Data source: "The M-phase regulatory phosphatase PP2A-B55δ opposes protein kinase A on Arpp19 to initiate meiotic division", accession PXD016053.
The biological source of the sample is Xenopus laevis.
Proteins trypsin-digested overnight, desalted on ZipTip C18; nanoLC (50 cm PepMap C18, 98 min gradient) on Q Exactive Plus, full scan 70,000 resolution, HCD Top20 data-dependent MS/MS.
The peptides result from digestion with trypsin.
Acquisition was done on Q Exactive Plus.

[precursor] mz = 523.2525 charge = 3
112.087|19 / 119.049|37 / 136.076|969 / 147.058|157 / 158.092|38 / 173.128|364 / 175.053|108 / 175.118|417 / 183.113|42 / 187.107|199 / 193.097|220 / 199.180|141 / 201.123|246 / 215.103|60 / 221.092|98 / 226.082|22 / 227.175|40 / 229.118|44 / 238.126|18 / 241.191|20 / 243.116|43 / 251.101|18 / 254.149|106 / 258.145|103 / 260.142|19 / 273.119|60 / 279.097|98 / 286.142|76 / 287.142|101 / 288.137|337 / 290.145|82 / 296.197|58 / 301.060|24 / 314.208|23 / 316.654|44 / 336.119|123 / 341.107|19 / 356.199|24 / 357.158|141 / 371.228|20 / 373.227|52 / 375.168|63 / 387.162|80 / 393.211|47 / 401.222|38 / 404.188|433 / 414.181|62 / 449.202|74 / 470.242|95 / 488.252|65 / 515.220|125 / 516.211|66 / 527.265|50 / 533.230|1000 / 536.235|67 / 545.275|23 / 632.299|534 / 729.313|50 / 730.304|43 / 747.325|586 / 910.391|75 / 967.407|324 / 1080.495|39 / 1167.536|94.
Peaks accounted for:
112.087: imm. R-NH3
136.076: imm. Y
147.058: a2
158.092: y1-NH3
173.128: internal IS-CO
175.053: b2
175.118: y1
183.113: internal IS-H2O
187.107: internal DV-CO
193.097: internal GY-CO
199.180: internal LI-CO
201.123: internal IS
215.103: internal DV
221.092: internal GY
227.175: internal LI
229.118: internal VE
251.101: internal YD-CO
258.145: internal SLG
260.142: a3
273.119: y2-NH3
279.097: internal YD
288.137: b3
290.145: y2
296.197: internal LIS-H2O
314.208: internal LIS
316.654: y5^2
336.119: internal GYD
371.228: internal ISLG
373.227: a4
387.162: y3-NH3
401.222: b4
404.188: y3
449.202: internal LGYD
470.242: b5-H2O
488.252: b5
515.220: y4-H2O
533.230: y4
632.299: y5
729.313: y6-H2O
730.304: y6-NH3
747.325: y6
910.391: y7
967.407: y8
1080.495: y9
1167.536: y10
Matches: {"ACLISLGYDVENDR": 0.99}
Modifications: none | Calculated monoisotopic mass: 1566.7348 Da | Matched intensity: 89% | Bonds covered: 12 of 13 | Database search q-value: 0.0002 | Neutral mass: 1566.736 Da | Residues whose order the peaks leave open: A1-C2